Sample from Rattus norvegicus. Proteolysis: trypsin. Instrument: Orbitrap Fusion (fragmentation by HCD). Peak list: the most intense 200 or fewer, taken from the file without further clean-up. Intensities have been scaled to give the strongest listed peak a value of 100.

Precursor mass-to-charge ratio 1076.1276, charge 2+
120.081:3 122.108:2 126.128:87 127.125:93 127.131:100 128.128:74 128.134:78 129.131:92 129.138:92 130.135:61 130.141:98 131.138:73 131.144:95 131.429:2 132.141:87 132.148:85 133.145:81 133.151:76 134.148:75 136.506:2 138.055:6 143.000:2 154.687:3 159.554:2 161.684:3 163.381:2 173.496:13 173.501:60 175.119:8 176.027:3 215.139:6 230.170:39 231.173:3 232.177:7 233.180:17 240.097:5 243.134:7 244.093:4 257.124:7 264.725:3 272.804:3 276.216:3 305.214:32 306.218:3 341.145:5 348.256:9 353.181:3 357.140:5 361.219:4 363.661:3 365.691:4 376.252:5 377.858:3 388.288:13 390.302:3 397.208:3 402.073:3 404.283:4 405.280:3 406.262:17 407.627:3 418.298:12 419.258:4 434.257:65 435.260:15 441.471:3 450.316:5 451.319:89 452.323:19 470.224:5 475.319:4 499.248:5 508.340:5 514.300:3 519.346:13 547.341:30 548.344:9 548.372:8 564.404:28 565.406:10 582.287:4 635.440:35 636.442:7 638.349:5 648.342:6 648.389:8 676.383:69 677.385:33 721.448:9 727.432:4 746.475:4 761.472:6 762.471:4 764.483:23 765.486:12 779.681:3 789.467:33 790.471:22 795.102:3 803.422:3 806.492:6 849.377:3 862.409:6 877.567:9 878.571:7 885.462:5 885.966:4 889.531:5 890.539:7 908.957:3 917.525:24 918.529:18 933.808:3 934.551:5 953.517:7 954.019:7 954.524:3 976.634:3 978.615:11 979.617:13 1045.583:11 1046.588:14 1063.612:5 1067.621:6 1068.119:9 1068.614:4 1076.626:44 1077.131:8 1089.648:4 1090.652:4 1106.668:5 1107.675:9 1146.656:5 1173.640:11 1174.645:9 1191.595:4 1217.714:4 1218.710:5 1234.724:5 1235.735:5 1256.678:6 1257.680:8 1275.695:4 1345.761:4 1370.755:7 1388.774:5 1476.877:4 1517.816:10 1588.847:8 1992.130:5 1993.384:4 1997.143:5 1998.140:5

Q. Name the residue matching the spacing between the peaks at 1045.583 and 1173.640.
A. The observed gap, 128.057, agrees with the residue mass of glutamine (Q), 128.059.

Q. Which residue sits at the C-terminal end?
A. It is lysine (K).

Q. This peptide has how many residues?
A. Peptide length = 13 residues.

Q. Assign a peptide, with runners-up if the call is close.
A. [TMTpro]-EIELQQQTIEALK[TMTpro] (very high, 99%)

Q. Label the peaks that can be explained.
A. tag reporter at 126.128, tag reporter at 127.125, tag reporter at 127.131, tag reporter at 128.128, tag reporter at 128.134, tag reporter at 129.131, tag reporter at 129.138, tag reporter at 130.135, tag reporter at 130.141, tag reporter at 131.138, tag reporter at 131.144, tag reporter at 132.141, tag reporter at 132.148, tag reporter at 133.145, tag reporter at 133.151, tag reporter at 134.148, int TI at 215.139, int IE at 243.134, int QQ at 257.124, whole tag at 305.214, whole tag isotope at 306.218, a1 at 406.262, b1 at 434.257, b1 isotope at 435.260, y1 at 451.319, y1 isotope at 452.323, int ELQQ at 499.248, a2 at 519.346, b2 at 547.341, b2 isotope at 548.344, y2 at 564.404, y2 isotope at 565.406, y3 at 635.440, y3 isotope at 636.442, a3 at 648.389, b3 at 676.383, b3 isotope at 677.385, y4-18 at 746.475, a4 at 761.472, a4 isotope at 762.471, y4 at 764.483, y4 isotope at 765.486, b4 at 789.467, b4 isotope at 790.471, y5 at 877.567, y5 isotope at 878.571, a5 at 889.531, b5 at 917.525, b5 isotope at 918.529, y6 at 978.615, y6 isotope at 979.617, b6 at 1045.583, prec-17^2+ at 1067.621, prec-17^2+ isotope at 1068.119, prec-17^2+ 2nd isotope at 1068.614, y7-17 at 1089.648, y7-17 isotope at 1090.652, y7 at 1106.668, b7 at 1173.640, b7 isotope at 1174.645, y8-17 at 1217.714, y8-17 isotope at 1218.710, y8 at 1234.724, y8 isotope at 1235.735, b8-18 at 1256.678, b8-18 isotope at 1257.680, y9-17 at 1345.761, b9-17 at 1370.755

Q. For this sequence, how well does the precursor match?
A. The theoretical m/z is 1076.1295, which gives an error of -1.7 ppm.

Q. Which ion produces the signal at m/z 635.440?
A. The ion y3 accounts for m/z 635.440: the last 3 residues (ALK), charge 1+.

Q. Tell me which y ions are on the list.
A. y1, y2, y3, y4, y5, y6, y7 and y8.